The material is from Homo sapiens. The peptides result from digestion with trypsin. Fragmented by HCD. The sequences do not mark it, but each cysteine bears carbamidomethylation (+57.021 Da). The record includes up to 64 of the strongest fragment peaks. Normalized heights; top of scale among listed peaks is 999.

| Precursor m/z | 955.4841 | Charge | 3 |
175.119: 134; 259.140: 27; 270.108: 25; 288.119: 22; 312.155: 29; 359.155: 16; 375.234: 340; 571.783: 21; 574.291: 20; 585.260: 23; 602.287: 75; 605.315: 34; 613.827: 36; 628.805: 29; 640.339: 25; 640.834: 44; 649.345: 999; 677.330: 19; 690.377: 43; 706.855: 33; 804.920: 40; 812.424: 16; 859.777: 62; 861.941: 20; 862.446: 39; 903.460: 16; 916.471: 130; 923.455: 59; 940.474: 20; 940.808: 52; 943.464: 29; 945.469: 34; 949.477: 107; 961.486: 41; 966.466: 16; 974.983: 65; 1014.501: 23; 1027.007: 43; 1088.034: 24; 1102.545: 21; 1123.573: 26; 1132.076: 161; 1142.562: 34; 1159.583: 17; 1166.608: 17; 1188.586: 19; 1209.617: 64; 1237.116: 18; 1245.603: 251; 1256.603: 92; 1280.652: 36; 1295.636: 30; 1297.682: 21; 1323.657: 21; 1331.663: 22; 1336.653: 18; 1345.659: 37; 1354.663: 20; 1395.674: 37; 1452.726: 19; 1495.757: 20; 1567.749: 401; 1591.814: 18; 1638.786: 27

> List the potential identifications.
* ASEASRPIMAQNPVDAPGRPEVTDVTR (confidence 99%)

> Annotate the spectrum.
y1 175.12
y3 375.23
y6 690.38
y8 916.47
y11²⁺ 613.83
y12 1297.68
y12²⁺ 649.35
y13²⁺ 706.86
y15²⁺ 804.92
y16²⁺ 861.94
y18²⁺ 961.49
y19²⁺ 1027.01
y21²⁺ 1132.08
y24³⁺ 859.78
b3 288.12
b4 359.16
b6 602.29
b8 812.42
b9 943.46
b10 1014.50
b11 1142.56
b11²⁺ 571.78
b12 1256.60
b12²⁺ 628.81
b13²⁺ 677.33
b14 1452.73
b15 1567.75
b16 1638.79
b19²⁺ 974.98
b21²⁺ 1088.03
b24²⁺ 1245.60
b26²⁺ 1345.66
y2-NH3 259.14
y11-NH3 1209.62
y11-NH3²⁺ 605.32
y12-NH3 1280.65
y12-H2O²⁺ 640.34
y12-NH3²⁺ 640.83
y13-NH3 1395.67
y15-NH3 1591.81
b3-H2O 270.11
b6-NH3 585.26
b19-NH3²⁺ 966.47
a6 574.29
precursor-H2O³⁺ 949.48
internal-PVD 312.16
y16²⁺+i 862.45